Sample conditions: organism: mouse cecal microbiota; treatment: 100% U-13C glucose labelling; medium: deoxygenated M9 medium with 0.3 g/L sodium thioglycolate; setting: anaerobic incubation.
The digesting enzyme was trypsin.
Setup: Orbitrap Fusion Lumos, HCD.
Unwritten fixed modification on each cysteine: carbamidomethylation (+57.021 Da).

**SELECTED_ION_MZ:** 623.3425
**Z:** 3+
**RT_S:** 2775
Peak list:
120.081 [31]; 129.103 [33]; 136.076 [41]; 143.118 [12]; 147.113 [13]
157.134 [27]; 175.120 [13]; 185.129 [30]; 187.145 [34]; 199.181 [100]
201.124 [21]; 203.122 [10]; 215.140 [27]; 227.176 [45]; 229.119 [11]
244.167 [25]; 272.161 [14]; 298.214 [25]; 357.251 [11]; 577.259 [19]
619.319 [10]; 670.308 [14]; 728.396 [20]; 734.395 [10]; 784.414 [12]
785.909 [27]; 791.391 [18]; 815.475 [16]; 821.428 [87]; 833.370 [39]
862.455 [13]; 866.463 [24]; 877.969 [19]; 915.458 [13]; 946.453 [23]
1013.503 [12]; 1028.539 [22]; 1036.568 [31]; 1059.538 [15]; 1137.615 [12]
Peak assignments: {"147.113": "y1 +K", "244.167": "y2 +P", "784.414": "y7", "915.458": "y8 +M", "1028.539": "y9 +L", "728.396": "y14(2+)", "785.909": "y15(2+) +D", "821.428": "y16(2+) +A", "877.969": "y17(2+) +L", "227.176": "b2 +IL", "298.214": "b3 +A", "129.103": "y1-H2O", "199.181": "a2", "201.124": "internal SL"}
Proposed peptides: {"ILADGGSLILMSHMGKPK": "50%", "ILADGGSLIIMSHMGKPK": "50%"}
Neutral mass: 1867.006 Da
Further peaks fit a co-eluting peptide: IALLYYTDGSK [z=2] - b2 185.129, y6 670.308, y7 833.370, y8 946.453, y9 1059.538